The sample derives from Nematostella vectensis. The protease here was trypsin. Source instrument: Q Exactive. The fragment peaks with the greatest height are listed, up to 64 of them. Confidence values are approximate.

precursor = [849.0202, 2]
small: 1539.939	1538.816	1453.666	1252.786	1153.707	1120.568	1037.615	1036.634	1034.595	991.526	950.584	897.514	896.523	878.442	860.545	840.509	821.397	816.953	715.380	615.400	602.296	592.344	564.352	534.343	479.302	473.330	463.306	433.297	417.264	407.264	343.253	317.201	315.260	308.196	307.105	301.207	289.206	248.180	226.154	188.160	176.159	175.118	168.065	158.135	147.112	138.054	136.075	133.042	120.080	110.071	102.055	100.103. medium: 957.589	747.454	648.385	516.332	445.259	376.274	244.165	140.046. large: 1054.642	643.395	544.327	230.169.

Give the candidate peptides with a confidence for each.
{"[+229.1629]-SQVVPPIVNASK[+229.1629]": "firm"}

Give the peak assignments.
| m/z | ion |
|---|---|
| 376.274 | y1 |
| 463.306 | y2 |
| 534.343 | y3 |
| 648.385 | y4 |
| 747.454 | y5 |
| 860.545 | y6 |
| 957.589 | y7 |
| 479.302 | y7++ |
| 1054.642 | y8 |
| 1153.707 | y9 |
| 1252.786 | y10 |
| 317.201 | b1 |
| 445.259 | b2 |
| 544.327 | b3 |
| 643.395 | b4 |
| 950.584 | b7 |
| 1036.634 | y8-H2O |
| 1037.615 | y8-NH3 |
| 289.206 | a1 |
| 417.264 | a2 |
| 516.332 | a3 |
| 615.400 | a4 |
| 840.509 | precursor-NH3++ |
| 308.196 | PPI internal |
| 407.264 | VPPI internal |
| 592.344 | PPIVNA internal |
| 230.169 | intact tag |

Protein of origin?
Uncharacterized protein (NEMVEDRAFT_v1g242082, A7S0Z4), residues 339 to 350.

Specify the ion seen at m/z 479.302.
The peak at m/z 479.302 is the ion y7++, which here means the last 7 residues (PIVNASK), charge 2+.